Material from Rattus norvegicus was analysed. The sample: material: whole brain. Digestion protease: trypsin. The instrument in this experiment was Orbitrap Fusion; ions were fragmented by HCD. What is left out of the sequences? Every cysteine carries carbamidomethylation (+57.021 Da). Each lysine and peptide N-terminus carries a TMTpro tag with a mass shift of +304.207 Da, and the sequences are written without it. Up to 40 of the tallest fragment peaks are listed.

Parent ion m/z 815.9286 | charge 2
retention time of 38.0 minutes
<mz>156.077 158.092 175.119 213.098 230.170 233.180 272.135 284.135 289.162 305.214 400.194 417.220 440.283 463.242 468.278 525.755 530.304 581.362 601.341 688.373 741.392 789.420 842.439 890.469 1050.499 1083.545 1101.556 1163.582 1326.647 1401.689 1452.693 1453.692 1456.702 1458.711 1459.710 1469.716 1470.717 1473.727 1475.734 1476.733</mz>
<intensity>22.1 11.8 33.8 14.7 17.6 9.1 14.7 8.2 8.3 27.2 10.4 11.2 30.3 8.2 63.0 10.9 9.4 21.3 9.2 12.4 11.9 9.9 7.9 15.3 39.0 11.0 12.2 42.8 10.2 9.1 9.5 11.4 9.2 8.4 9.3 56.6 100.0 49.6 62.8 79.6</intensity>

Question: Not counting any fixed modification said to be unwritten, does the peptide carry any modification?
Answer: No, nothing to report.

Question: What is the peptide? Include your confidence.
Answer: YICTTSAIQNR
Est. probability: 0.99

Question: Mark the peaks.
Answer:
158.09: y1-17
175.12: y1
272.14: y2-17
289.16: y2
305.21: intact tag
400.19: y3-17
417.22: y3
440.28: a1
468.28: b1
525.76: y9^2
530.30: y4
581.36: b2
601.34: y5
688.37: y6
741.39: b3
789.42: y7
842.44: b4
890.47: y8
1050.50: y9
1083.55: b7-18
1101.56: b7
1163.58: y10

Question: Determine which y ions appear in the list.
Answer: y1, y2, y3, y4, y5, y6, y7, y8, y9 and y10.

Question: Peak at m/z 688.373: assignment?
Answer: m/z 688.373, ion y6, the last 6 residues (SAIQNR), charge 1+.

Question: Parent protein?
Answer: ATP-citrate synthase (Acly, P16638), residues 18 to 28.

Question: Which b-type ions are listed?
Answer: b1, b2, b3, b4 and b7.